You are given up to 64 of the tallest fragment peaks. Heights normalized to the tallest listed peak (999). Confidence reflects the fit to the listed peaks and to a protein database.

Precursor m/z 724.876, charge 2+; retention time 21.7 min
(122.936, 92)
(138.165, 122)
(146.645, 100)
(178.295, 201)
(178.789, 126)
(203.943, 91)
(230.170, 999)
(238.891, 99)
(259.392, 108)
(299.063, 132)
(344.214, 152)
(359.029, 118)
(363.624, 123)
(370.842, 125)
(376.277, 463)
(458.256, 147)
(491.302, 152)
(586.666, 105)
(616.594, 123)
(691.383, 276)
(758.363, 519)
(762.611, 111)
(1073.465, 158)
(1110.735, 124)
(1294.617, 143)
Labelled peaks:
  376.277 y1
  491.302 y2
  691.383 y4
  344.214 b1
  458.256 b2
  758.363 b5
  1073.465 b8
  230.170 tag ion
Possible peptides:
1) [+229.1629]-NNNADAEDK[+229.1629] (99%)
Molecular formula: C53[13C]8H99N15[15N]2O23; Theoretical neutral mass: 1447.7309 Da; Cleavages seen: 5 of 8; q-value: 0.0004; Source protein: Polyglutamine-binding protein 1 (Pqbp1, Q91VJ5); Residues: 94-102; Neutral mass: 1447.737 Da

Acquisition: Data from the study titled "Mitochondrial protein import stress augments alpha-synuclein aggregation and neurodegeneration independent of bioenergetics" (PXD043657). This one is from Mus musculus. Experimental condition: material: spinal cord, Triton X-100 insoluble fraction; extract: 0.5% Triton X-100 insoluble fraction. Enzyme: trypsin. Recorded on Orbitrap Fusion Lumos.